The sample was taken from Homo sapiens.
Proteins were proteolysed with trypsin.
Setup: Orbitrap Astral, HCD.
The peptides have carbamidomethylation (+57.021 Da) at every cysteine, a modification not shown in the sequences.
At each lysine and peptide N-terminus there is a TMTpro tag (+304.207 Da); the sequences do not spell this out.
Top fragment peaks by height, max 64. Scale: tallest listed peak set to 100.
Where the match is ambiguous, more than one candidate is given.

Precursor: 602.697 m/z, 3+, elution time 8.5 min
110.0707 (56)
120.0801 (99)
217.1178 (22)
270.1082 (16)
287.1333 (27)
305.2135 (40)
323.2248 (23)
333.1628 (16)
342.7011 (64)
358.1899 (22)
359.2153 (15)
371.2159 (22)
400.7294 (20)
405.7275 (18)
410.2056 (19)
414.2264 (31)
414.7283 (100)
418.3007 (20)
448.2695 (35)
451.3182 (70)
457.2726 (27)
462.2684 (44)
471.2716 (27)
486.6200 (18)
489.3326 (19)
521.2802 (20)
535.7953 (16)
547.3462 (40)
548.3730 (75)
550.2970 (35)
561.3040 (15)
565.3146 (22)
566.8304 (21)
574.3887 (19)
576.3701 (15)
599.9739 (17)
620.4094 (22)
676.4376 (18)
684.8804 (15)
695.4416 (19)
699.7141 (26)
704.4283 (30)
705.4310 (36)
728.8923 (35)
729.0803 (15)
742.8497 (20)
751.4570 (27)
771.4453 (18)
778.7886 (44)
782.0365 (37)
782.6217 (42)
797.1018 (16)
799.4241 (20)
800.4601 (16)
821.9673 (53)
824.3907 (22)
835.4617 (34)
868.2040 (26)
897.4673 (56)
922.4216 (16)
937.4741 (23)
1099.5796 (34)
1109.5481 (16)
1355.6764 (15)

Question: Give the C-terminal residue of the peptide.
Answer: Lysine, written K.

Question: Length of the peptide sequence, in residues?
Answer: Its length is 11 residues.

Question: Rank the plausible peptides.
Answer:
- LQ[+0.9840]HGSILGFPK, probability 99%

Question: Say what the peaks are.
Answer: 414.7283 (b5^2+), 120.0801 (imm(F)), 548.3730 (y2), 451.3182 (y1), 342.7011 (b3^2+), 110.0707 (imm(H)), 462.2684 (b6-18^2+), 547.3462 (b2), 305.2135 (cleaved tag), 471.2716 (b6^2+), 371.2159 (b4^2+), 418.3007 (b1), 695.4416 (y3), 405.7275 (b5-18^2+)

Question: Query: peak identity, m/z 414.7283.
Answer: Ion b5^2+ is the peak at m/z 414.7283: the first 5 residues (LQHGS), charge 2+.